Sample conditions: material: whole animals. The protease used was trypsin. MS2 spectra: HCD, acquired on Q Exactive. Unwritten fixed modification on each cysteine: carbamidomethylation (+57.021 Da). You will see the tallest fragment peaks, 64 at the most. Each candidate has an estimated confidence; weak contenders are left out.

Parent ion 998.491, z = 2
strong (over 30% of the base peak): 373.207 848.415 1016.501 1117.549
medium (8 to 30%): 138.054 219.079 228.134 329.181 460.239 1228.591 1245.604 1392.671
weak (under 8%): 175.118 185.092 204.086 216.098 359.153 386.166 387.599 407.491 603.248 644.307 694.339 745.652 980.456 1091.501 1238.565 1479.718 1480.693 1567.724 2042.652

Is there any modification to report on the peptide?
Negative.

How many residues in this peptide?
19 residues long.

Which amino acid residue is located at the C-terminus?
K = lysine.

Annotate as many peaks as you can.
373.21: y3 +PEK | 460.24: y4 +S | 694.34: y6 +AY | 848.42: y8 +PG | 1016.50: y10 +PA | 1117.55: y11 +T | 1392.67: y13 +FQ | 1479.72: y14 +S | 228.13: b2 +IN | 329.18: b3 +T | 980.46: b9 | 1245.60: b12 +PAP | 1228.59: b12-17 | 185.09: int. SP | 216.10: int. NT

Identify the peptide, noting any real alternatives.
INTTSSFQTPAPGAYSPEK - very high, 99%

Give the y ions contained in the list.
y3, y4, y6, y8, y10, y11, y13 and y14.